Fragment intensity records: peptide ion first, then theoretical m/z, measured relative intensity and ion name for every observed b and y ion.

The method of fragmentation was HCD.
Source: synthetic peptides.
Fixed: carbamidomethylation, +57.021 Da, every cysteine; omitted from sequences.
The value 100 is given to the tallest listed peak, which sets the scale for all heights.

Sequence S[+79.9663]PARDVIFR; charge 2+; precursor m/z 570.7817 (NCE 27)
```text
1. 175.1190	6 <y1>
2. 322.1874	1 <y2>
3. 403.2376	3 <y6++>
4. 438.7561	20 <y7++>
5. 487.2825	100 <y8++>
6. 534.3398	5 <y4>
7. 607.2236	1 <b5>
8. 649.3668	2 <y5>
9. 966.4445	1 <b8>
```

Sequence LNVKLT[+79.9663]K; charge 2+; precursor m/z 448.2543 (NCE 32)
```text
1. 147.1128	35 <y1>
2. 228.1343	100 <b2>
3. 327.2027	18 <b3>
4. 455.2976	14 <b4>
5. 568.3817	16 <b5>
6. 569.3058	8 <y4>
7. 668.3743	18 <y5>
8. 782.4172	18 <y6>
```

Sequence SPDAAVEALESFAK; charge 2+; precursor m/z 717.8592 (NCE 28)
```text
1. 147.1128	10 <y1>
2. 185.0921	25 <b2>
3. 218.1499	13 <y2>
4. 300.1190	71 <b3>
5. 365.2183	10 <y3>
6. 371.1561	74 <b4>
7. 442.1932	93 <b5>
8. 452.2504	26 <y4>
9. 497.2662	1 <y9++>
10. 541.2617	40 <b6>
11. 581.2930	21 <y5>
12. 670.3043	16 <b7>
13. 674.3432	34 <y13++>
14. 694.3770	23 <y6>
15. 741.3414	10 <b8>
16. 765.4141	43 <y7>
17. 854.4254	5 <b9>
18. 894.4567	100 <y8>
19. 983.4680	4 <b10>
20. 993.5251	84 <y9>
21. 1064.5623	60 <y10>
22. 1070.5000	2 <b11>
23. 1135.5994	22 <y11>
24. 1250.6263	24 <y12>
```

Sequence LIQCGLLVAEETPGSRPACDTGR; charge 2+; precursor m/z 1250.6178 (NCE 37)
```text
1. 175.1190	19 <y1>
2. 227.1754	6 <b2>
3. 232.1404	6 <y2>
4. 333.1881	100 <y3>
5. 355.2340	9 <b3>
6. 448.2150	5 <y4>
7. 572.2861	15 <b5>
8. 587.2751	8 <y11++>
9. 608.2457	2 <y5>
10. 637.7990	13 <y12++>
11. 685.3702	16 <b6>
12. 702.3203	9 <y13++>
13. 766.8416	2 <y14++>
14. 776.3356	31 <y7>
15. 798.4542	5 <b7>
16. 802.3601	4 <y15++>
17. 851.8943	4 <y16++>
18. 908.4363	4 <y17++>
19. 964.9784	2 <y18++>
20. 993.4891	4 <y19++>
21. 1073.5044	2 <y20++>
22. 1137.5337	5 <y21++>
23. 1173.5430	2 <y11>
24. 1194.0757	2 <y22++>
25. 1724.9000	2 <b16>
```

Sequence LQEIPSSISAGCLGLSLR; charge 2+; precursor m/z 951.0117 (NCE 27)
```text
1. 175.1190	1 <y1>
2. 242.1499	22 <b2>
3. 371.1925	52 <b3>
4. 375.2350	2 <y3>
5. 484.2766	14 <b4>
6. 545.3406	3 <y5>
7. 658.4246	1 <y6>
8. 709.3770	19 <y14++>
9. 755.3934	2 <b7>
10. 765.9191	6 <y15++>
11. 818.4553	1 <y7>
12. 868.4775	1 <b8>
13. 875.4767	6 <y8>
14. 946.5139	4 <y9>
15. 1033.5459	15 <y10>
16. 1146.6300	4 <y11>
17. 1233.6620	4 <y12>
18. 1320.6940	4 <y13>
19. 1417.7468	100 <y14>
20. 1530.8308	4 <y15>
21. 1659.8734	5 <y16>
```

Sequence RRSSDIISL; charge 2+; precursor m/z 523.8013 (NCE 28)
```text
1. 219.1339	33 <y2>
2. 301.6539	100 <b5++>
3. 358.1959	22 <b6++>
4. 414.7379	67 <b7++>
5. 458.2540	33 <b8++>
```

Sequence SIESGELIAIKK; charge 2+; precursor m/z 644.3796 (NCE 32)
```text
1. 147.1128	13 <y1>
2. 201.1234	97 <b2>
3. 275.2078	32 <y2>
4. 330.1660	21 <b3>
5. 388.2918	13 <y3>
6. 417.1980	3 <b4>
7. 436.2842	3 <y8++>
8. 459.3289	34 <y4>
9. 479.8002	11 <y9++>
10. 544.3215	24 <y10++>
11. 572.4130	18 <y5>
12. 600.8635	5 <y11++>
13. 603.2620	5 <b6>
14. 685.4971	18 <y6>
15. 716.3461	3 <b7>
16. 871.5612	32 <y8>
17. 958.5931	68 <y9>
18. 1087.6357	100 <y10>
```

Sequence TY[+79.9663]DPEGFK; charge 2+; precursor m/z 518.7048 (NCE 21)
```text
1. 147.1128	9 <y1>
2. 294.1812	3 <y2>
3. 345.0846	81 <b2>
4. 351.2027	23 <y3>
5. 460.1116	59 <b3>
6. 480.2453	4 <y4>
7. 577.2980	76 <y5>
8. 686.2069	12 <b5>
9. 692.3250	100 <y6>
10. 743.2284	4 <b6>
11. 890.2968	8 <b7>
12. 935.3546	27 <y7>
```

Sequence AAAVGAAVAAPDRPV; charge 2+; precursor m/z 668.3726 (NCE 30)
```text
1. 143.0815	15 <b2>
2. 214.1186	59 <b3>
3. 215.1390	6 <y2>
4. 313.1870	16 <b4>
5. 370.2085	21 <b5>
6. 371.2401	13 <y3>
7. 441.2456	34 <b6>
8. 512.2827	39 <b7>
9. 583.3198	78 <y5>
10. 611.3511	17 <b8>
11. 654.3569	67 <y6>
12. 682.3882	10 <b9>
13. 725.3940	100 <y7>
14. 753.4254	2 <b10>
15. 824.4625	62 <y8>
16. 895.4996	50 <y9>
17. 966.5367	21 <y10>
18. 1023.5582	79 <y11>
19. 1121.6062	2 <b13>
20. 1122.6266	7 <y12>
```

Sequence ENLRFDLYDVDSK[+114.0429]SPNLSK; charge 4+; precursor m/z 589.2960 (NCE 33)
```text
1. 147.1128	35 <y1>
2. 234.1448	25 <y2>
3. 244.0928	7 <b2>
4. 347.2289	15 <y3>
5. 444.2509	13 <y7++>
6. 461.2718	11 <y4>
7. 487.7669	20 <y8++>
8. 513.2780	8 <b4>
9. 545.2804	26 <y9++>
10. 558.3246	73 <y5>
11. 594.8146	14 <y10++>
12. 645.3566	100 <y6>
13. 652.3281	16 <y11++>
14. 775.3734	37 <b6>
15. 887.4945	17 <y7>
16. 888.4574	28 <b7>
17. 974.5266	23 <y8>
18. 1089.5535	33 <y9>
19. 1166.5476	17 <b9>
```